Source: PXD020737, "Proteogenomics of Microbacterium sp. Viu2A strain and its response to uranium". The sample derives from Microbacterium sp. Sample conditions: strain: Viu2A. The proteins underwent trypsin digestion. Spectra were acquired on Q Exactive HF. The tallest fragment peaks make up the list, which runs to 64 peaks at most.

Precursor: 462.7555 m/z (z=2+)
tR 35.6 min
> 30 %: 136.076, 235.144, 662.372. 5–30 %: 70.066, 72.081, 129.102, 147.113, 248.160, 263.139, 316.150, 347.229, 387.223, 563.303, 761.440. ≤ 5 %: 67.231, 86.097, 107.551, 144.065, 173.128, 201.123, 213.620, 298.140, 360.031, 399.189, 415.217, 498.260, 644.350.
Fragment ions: 147.113: y1 +K, 248.160: y2 +T, 347.229: y3 +V, 563.303: y5 +TD, 662.372: y6 +V, 761.440: y7 +V, 263.139: b2 +YV, 129.102: y1-H2O, 235.144: a2, 173.128: int. VT-CO, 201.123: int. VT, 298.140: int. VTD-H2O, 316.150: int. VTD, 415.217: int. VVTD, 72.081: V immonium, 136.076: Y immonium
Best hit: YVVTDVTK - 99%
PTMs: none
Calculated monoisotopic mass: 923.4964 Da
Error: +0.1 ppm
Matched intensity: 92%
Bonds covered: 6 of 7
Order not fixed by the main ion series: T4-D5